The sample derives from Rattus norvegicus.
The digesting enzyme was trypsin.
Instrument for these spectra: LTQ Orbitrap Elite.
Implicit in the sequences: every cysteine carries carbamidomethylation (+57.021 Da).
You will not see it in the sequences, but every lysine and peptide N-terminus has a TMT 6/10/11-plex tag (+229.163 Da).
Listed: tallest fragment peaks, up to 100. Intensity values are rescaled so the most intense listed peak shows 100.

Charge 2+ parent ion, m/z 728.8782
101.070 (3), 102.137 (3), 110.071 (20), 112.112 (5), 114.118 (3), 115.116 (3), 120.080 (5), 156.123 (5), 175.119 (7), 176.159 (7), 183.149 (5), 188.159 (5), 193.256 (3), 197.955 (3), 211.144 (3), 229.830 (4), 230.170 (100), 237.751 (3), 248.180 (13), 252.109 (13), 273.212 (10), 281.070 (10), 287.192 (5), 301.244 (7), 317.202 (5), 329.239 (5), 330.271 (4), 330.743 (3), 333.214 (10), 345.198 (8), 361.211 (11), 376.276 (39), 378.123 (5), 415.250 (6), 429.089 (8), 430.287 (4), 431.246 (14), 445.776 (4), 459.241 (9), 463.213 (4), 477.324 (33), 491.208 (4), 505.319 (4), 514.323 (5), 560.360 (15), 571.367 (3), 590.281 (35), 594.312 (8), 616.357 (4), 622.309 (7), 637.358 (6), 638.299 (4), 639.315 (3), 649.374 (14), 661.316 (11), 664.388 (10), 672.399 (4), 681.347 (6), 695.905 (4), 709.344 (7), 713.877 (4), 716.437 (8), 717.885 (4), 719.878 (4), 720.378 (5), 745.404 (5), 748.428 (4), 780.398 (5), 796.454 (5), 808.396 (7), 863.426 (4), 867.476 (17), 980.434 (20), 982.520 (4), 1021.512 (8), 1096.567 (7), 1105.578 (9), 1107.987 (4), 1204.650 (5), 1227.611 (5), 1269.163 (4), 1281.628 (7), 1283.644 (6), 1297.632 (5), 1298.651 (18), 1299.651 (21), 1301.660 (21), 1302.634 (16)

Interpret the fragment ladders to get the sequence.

Neutral precursor mass: 1455.742 Da, from m/z 728.8782 at charge 2+.

For the y series, read from the C-terminus and start from water plus a proton (19.018):
y1 376.276: +357.258 = K(+229.16)
y2 477.324: +101.048 = T
y4 649.374: +172.050 = possibly D + G
y5 796.454: +147.080 = F
y6 867.476: +71.022 = A
y7 982.520: +115.044 = D
y8 1096.567: +114.047 = N
What is left from the last y ion to MH+: 360.18 = M with the terminal +229.16

b ladder as read from the N-terminus, with a proton (1.007) as the base:
b1 361.211: +360.204 = M with the terminal +229.16
b3 590.281: +229.070 = possibly D + N
b4 661.316: +71.035 = A
b5 808.396: +147.080 = F
b7 980.434: +172.038 = possibly D + G
Difference between MH+ less water and the last b ion: 458.30 = possibly K(+229.16) + T

Reading, N- to C-terminus: MNDAF<172.038>TK (unresolved stretches are given as masses).

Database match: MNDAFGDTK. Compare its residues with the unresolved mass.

GD weighs 172.048, for the gap of 172.038.
Its calculated mass is 1455.743 Da, and the precursor gives 1455.742.

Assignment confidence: very strong
Marked peaks: 120.080: imm. F | 230.170: whole tag | 333.214: a(1) | 361.211: b(1) | 376.276: y(1) | 477.324: y(2) | 590.281: b(3) | 649.374: y(4) | 661.316: b(4) | 719.878: prec-H2O(2+) | 720.378: prec-NH3(2+) | 796.454: y(5) | 808.396: b(5) | 867.476: y(6) | 980.434: b(7) | 982.520: y(7) | 1096.567: y(8)